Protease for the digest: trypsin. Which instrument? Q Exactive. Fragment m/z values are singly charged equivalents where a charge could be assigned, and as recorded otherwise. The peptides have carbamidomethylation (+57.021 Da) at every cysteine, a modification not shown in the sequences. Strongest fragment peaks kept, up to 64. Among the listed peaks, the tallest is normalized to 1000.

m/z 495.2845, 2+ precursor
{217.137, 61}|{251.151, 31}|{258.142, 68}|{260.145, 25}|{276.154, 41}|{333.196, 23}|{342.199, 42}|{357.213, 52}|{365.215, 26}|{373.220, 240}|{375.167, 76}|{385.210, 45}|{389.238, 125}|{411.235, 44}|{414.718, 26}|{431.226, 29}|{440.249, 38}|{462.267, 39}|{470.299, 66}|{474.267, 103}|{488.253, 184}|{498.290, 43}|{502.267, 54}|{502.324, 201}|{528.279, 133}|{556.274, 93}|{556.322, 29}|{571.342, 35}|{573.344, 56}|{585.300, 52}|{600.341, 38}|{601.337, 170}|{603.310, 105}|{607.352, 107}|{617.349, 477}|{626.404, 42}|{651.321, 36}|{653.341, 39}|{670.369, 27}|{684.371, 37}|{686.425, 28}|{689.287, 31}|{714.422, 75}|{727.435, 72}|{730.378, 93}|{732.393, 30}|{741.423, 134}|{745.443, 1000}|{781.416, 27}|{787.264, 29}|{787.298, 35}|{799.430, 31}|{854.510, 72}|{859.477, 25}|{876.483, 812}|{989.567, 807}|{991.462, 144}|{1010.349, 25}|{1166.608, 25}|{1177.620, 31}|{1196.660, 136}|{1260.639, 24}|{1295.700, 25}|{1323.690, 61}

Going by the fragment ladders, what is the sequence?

Precursor (2+) at m/z 495.2845: neutral mass 988.554 Da.

The y series is read from the C-terminus and starts from water plus a proton (19.018):
y2 276.154: +257.136 = a gap that may be A + W, or E + K, or R + T (this step gives no order)
y3 389.238: +113.084 = L/I
y4 502.324: +113.086 = L/I
y5 617.349: +115.025 = D
y6 745.443: +128.094 = K
y7 876.483: +131.040 = M
MH+ - last y ion: 113.08 = L/I

Start at 1.007 (a proton) and follow the b series from the N-terminus:
b(n) 488.253: +487.246 = a gap that this step does not resolve
b(n) 601.337: +113.084 = L/I
b(n) 714.422: +113.085 = L/I
Taking water and the last b ion from MH+ leaves 257.13 = a gap that may be A + W, or E + K, or R + T (this step gives no order)

Together the steps give LMKDLL{257.136}, with each open stretch written as its mass. Leu and Ile weigh the same, so both are written L.

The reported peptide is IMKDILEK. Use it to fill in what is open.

257.136: EK, 257.138 by calculation
Calculated mass 988.563 Da; observed 988.554 Da.

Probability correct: 99%
Fragment assignments: 217.14 (a2), 258.14 (y2-H2O), 276.15 (y2), 342.20 (DIL internal), 357.21 (KDI internal), 375.17 (MKD internal), 389.24 (y3), 470.30 (KDIL internal), 488.25 (b4), 502.32 (y4), 573.34 (a5), 601.34 (b5), 617.35 (y5), 686.43 (a6), 714.42 (b6), 727.44 (y6-H2O), 745.44 (y6), 876.48 (y7), 989.57 (precursor)